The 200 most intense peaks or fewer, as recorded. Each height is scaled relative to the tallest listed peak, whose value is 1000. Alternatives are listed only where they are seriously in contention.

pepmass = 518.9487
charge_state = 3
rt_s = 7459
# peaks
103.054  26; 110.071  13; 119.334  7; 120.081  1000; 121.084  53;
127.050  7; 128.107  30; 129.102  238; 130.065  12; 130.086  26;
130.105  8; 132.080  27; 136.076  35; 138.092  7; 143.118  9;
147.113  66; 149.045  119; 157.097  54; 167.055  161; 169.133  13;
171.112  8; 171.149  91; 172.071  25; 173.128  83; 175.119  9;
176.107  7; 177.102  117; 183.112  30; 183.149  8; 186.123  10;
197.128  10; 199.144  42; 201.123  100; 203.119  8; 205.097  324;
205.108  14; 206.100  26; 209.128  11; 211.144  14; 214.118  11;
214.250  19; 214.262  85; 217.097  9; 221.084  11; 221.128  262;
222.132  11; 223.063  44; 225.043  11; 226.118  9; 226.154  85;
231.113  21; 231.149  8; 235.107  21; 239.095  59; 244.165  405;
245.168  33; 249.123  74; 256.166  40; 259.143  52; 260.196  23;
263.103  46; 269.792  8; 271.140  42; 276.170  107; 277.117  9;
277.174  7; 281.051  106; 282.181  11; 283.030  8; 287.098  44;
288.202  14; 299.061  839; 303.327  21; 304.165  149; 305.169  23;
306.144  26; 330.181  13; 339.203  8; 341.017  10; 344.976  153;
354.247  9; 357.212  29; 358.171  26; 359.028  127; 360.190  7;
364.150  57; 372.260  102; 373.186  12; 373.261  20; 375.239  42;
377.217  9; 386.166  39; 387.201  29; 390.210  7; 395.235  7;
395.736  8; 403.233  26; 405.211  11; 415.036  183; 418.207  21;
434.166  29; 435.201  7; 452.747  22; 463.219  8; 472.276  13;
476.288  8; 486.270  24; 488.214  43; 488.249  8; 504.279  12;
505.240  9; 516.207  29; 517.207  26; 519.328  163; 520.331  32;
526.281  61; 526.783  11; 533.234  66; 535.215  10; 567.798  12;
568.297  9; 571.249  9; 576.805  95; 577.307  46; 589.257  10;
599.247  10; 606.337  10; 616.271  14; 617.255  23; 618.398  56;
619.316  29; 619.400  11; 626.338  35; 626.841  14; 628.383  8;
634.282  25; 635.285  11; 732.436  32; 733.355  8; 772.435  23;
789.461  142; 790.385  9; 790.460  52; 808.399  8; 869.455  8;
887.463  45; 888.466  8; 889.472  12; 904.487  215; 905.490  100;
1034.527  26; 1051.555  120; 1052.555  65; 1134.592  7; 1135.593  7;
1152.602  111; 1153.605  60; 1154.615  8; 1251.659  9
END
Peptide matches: {"FGVVTFDGNVFKPK": 0.99}
PTMs: none
Molecular formula: C75H111N17O19
Mass error: +0.0 ppm
Backbone bonds with an ion: 11 of 13
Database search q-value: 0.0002
Residues the ladder does not order: F1-G2, V10-F11
Fragment annotation: 120.081 -> immonium F, 121.084 -> immonium F iso1, 129.102 -> y1-H2O, 130.086 -> y1-NH3, 130.105 -> y1-H2O iso1, 147.113 -> y1, 157.097 -> GV internal, 171.149 -> VV-CO internal, 172.071 -> GN internal, 173.128 -> VT-CO internal, 177.102 -> a2, 183.112 -> VT-H2O internal, 186.123 -> NV-CO internal, 199.144 -> VV internal, 201.123 -> VT internal, 205.097 -> b2, 206.100 -> b2 iso1, 214.118 -> NV internal, 221.128 -> TF-CO internal, 222.132 -> TF-CO internal iso1, 226.154 -> y2-H2O, 231.113 -> TF-H2O internal, 235.107 -> FD-CO internal, 244.165 -> y2, 245.168 -> y2 iso1, 249.123 -> TF internal, 256.166 -> GVV internal, 263.103 -> FD internal, 271.140 -> GNV internal, 276.170 -> a3, 277.174 -> a3 iso1, 287.098 -> DGN internal, 304.165 -> b3, 305.169 -> b3 iso1, 354.247 -> y3-H2O, 357.212 -> GVVT internal, 364.150 -> TFD internal, 372.260 -> y3, 373.261 -> y3 iso1, 375.239 -> a4, 386.166 -> DGNV internal, 395.235 -> y7^2+, 403.233 -> b4, 418.207 -> GNVF internal, 434.166 -> FDGN internal, 452.747 -> y8^2+, 463.219 -> VTFD internal, 476.288 -> a5, 486.270 -> b5-H2O, 504.279 -> b5, 526.281 -> y9^2+, 526.783 -> y9^2+ iso1, 567.798 -> y10-H2O^2+, 568.297 -> y10-H2O^2+ iso1, 576.805 -> y10^2+, 577.307 -> y10^2+ iso1, 618.398 -> y5, 619.400 -> y5 iso1, 626.338 -> y11^2+, 626.841 -> y11^2+ iso1, 732.436 -> y6, 772.435 -> y7-NH3, 789.461 -> y7, 790.460 -> y7 iso1, 887.463 -> y8-NH3, 888.466 -> y8-NH3 iso1, 904.487 -> y8, 905.490 -> y8 iso1, 1034.527 -> y9-NH3, 1051.555 -> y9, 1052.555 -> y9 iso1, 1134.592 -> y10-H2O, 1135.593 -> y10-H2O iso1, 1152.602 -> y10, 1153.605 -> y10 iso1, 1154.615 -> y10 iso2

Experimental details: Species: Nautilia sp. PV-1. Sample details: strain: PV-1; material: cells; genome: NZ_CP026530. The digesting enzyme was trypsin. For these measurements the instrument was Q Exactive HF.